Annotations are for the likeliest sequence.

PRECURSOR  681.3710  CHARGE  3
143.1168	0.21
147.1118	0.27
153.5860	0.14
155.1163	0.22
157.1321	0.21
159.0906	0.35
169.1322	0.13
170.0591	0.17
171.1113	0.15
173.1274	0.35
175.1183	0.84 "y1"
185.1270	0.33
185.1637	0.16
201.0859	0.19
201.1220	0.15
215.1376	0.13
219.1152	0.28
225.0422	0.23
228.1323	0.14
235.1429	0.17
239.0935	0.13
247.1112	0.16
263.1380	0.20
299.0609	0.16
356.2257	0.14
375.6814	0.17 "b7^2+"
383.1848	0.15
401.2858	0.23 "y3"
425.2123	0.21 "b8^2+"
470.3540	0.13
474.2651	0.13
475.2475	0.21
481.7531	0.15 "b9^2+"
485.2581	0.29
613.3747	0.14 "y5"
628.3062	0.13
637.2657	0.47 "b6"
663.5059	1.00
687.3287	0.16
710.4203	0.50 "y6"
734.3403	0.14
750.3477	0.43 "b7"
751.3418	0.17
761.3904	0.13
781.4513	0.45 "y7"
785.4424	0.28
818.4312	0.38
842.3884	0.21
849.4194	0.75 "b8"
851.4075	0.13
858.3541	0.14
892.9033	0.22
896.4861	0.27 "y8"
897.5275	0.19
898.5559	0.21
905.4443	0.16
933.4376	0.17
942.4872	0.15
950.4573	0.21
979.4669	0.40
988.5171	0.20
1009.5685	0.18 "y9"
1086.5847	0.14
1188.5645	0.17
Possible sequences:
1. HQEGNAIVLAIDAPPDILR [secure]
Molecular formula: C90H148N26O28 | Calculated monoisotopic mass: 2041.0956 Da | Precursor mass error: -2.2 ppm | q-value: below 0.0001 | Precursor neutral mass: 2041.091 Da

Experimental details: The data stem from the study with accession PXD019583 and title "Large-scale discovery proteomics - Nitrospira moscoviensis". organism=Nitrospira moscoviensis. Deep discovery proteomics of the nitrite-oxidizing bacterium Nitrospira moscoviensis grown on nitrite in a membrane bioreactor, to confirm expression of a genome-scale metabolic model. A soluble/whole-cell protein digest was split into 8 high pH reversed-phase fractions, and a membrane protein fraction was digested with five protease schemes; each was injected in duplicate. Sample details: run type: fraction series; strain: M-1; genome: NZ_CP011801.1; material: cells; medium: NOB mineral salts medium with nitrite; setting: membrane bioreactor, steady state; extract: soluble protein fraction, high pH reversed-phase fractionated; fraction: high pH fraction 6. Proteolytic enzyme: trypsin. Acquisition instrument: Q Exactive.